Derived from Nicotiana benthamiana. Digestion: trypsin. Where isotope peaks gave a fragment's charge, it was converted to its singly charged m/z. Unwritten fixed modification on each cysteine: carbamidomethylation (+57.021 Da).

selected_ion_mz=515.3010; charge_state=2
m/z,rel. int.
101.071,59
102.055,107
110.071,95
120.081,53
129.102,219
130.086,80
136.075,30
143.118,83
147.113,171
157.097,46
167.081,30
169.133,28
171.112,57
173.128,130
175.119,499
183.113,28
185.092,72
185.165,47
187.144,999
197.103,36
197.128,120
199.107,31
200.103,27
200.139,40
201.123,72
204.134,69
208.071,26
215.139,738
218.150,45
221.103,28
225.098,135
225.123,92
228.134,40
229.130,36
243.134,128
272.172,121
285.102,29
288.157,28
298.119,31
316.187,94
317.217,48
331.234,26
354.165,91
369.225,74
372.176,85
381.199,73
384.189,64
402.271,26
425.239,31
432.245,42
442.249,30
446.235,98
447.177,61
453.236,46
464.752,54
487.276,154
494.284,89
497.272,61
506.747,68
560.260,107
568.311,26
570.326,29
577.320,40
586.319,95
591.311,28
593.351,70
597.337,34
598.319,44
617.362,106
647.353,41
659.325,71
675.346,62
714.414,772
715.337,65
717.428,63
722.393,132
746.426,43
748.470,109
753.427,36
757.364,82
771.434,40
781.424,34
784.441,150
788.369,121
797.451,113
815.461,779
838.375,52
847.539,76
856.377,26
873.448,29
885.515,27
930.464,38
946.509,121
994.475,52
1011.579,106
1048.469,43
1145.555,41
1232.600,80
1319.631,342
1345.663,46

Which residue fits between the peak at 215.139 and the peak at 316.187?
Subtraction gives 101.048, which matches the residue mass of threonine (T) (101.048).

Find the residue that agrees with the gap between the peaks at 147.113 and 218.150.
The spacing comes out at 71.037. That corresponds to alanine (A), residue mass 71.037.

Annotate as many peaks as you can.
147.113 → y1 +K
218.150 → y2 +A
331.234 → y3 +I
402.271 → y4 +A
617.362 → y6 +SQ
714.414 → y7 +P
815.461 → y8 +T
215.139 → b2 +TI
316.187 → b3 +T
129.102 → y1-H2O
130.086 → y1-NH3
200.139 → y2-H2O
201.123 → y2-NH3
797.451 → y8-H2O
197.128 → b2-H2O
187.144 → a2
384.189 → int PSQA
497.272 → int PSQAI
568.311 → int PSQAIA
101.071 → Imm-Q

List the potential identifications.
TITPSQAIAK - 0.99